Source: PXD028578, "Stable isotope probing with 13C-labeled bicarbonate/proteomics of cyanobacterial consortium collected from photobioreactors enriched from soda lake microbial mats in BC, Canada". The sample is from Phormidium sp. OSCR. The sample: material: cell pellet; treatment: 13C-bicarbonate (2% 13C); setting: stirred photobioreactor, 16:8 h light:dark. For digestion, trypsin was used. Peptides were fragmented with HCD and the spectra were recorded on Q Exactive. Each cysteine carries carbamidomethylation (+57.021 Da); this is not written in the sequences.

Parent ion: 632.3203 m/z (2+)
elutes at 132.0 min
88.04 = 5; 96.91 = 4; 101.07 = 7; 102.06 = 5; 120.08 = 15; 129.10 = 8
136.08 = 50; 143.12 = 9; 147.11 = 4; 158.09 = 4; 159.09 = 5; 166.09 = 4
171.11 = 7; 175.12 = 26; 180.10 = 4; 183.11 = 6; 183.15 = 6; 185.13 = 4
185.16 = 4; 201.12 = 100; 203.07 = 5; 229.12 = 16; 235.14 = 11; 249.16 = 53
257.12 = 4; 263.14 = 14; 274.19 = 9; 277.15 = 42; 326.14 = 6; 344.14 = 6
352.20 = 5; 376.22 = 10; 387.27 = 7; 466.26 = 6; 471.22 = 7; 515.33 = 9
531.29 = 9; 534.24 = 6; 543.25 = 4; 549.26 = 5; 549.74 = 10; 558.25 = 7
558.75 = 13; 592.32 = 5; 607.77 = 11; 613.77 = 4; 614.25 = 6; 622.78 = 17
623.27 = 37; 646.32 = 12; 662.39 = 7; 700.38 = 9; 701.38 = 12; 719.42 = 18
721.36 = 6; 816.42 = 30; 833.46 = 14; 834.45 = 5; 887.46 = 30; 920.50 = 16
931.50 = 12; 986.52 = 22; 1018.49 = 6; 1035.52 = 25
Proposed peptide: DIDSNGFQIVR
Confidence: 99%
Modifications: none | Formula: C54H86N16O19 | Mass error: +0.4 ppm | Backbone bonds with an ion: 9 of 10 | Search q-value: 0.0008 | Order taken from the database: D1-I2
Identified fragments:
m/z 175.12: y1
m/z 274.19: y2
m/z 387.27: y3
m/z 515.33: y4
m/z 662.39: y5
m/z 719.42: y6
m/z 833.46: y7
m/z 920.50: y8
m/z 1035.52: y9
m/z 229.12: b2
m/z 344.14: b3
m/z 158.09: y1-NH3
m/z 1018.49: y9-NH3
m/z 88.04: a1
m/z 201.12: a2
m/z 101.07: immonium Q
m/z 120.08: immonium F